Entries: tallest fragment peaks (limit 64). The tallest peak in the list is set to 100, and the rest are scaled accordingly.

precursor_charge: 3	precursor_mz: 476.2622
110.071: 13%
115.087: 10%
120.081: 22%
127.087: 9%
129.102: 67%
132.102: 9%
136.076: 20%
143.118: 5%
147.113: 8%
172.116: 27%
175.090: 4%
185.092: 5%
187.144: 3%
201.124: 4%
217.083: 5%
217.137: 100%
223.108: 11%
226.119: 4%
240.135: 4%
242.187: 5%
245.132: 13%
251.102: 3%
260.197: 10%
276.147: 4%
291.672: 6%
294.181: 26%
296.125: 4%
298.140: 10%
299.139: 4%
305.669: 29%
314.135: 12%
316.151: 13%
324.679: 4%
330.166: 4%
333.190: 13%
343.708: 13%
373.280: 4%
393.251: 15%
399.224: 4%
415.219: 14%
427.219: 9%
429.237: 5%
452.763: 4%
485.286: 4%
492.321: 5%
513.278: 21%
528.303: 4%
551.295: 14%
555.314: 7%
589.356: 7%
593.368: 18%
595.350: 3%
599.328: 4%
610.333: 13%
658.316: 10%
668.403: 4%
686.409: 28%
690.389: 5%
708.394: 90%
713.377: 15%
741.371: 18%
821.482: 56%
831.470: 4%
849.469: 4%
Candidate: GLRGEPMPSELKL
Reliability: very high
Modifications: none; Molecular formula: C62H107N17O19S; Monoisotopic mass: 1425.7650 Da; Mass error: -0.2 ppm; Bonds covered: 7 of 12; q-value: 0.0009
Peak identities:
132.102 y1
143.118 a2
187.144 y3++
242.187 y2-H2O
260.197 y2
305.669 b6++
343.708 y6++
373.280 y3
485.286 a5
513.278 b5
589.356 y5
610.333 b6
668.403 y6-H2O
686.409 y6
713.377 a7
741.371 b7
Looks chimeric with: MLDTVVFK [z=2] - y1 147.113, b2 245.132, y2 294.181, y3 393.251, y4 492.321, y5 593.368, y6 708.394, y7 821.482

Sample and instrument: Species listed for the study: Escherichia coli and Homo sapiens. Conditions of this sample: strain: A549; material: cells. The spectra come from peptides that were not subjected to protease digestion. Setup: Orbitrap Exploris 480, HCD.